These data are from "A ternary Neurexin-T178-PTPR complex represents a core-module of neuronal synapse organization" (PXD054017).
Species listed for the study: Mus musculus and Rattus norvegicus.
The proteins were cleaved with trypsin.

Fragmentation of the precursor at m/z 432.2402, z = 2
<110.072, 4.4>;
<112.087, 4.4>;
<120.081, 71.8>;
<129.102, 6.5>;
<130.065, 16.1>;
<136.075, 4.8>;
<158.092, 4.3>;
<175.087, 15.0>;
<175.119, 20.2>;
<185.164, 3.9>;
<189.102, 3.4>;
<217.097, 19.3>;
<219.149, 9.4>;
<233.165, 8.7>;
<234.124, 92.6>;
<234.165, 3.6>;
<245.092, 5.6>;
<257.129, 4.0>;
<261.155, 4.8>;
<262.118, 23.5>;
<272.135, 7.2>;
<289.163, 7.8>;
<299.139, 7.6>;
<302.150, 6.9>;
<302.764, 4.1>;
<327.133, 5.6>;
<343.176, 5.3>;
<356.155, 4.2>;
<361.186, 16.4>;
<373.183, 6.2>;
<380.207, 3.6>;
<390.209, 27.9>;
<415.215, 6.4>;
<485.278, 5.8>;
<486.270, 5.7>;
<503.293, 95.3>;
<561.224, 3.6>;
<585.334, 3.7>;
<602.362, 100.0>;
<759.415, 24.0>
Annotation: 175.119 is y1 +R | 289.163 is y2 +N | 390.209 is y3 +T | 503.293 is y4 +L | 602.362 is y5 +V | 262.118 is b2 +NF | 361.186 is b3 +V | 158.092 is y1-NH3 | 272.135 is y2-NH3 | 373.183 is y3-NH3 | 485.278 is y4-H2O | 486.270 is y4-NH3 | 585.334 is y5-NH3 | 245.092 is b2-NH3 | 343.176 is b3-H2O | 234.124 is a2 | 112.087 is imm R-NH3 | 120.081 is imm F
Match: NFVLTNR (secure)
Modified residues: none
Precursor error: -0.3 ppm
Share of listed intensity explained: 75%
Order not shown by the fragments: N1-F2